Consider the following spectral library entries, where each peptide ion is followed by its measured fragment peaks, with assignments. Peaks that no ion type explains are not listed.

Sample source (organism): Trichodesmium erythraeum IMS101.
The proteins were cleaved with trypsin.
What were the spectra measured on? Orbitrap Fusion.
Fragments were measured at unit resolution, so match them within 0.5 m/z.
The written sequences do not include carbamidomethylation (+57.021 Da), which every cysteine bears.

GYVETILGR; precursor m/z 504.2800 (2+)
m=136.0 h=341 = immonium Y
m=175.1 h=201 = y1
m=193.1 h=468 = a2
m=221.0 h=309 = b2
m=232.0 h=101 = y2
m=328.1 h=141 = y3-NH3
m=345.1 h=145 = y3
m=458.3 h=220 = y4
m=559.2 h=789 = y5
m=688.3 h=999 = y6
m=689.3 h=357 = y6 13C
m=787.4 h=500 = y7
m=788.3 h=229 = y7 13C
ID confidence: confident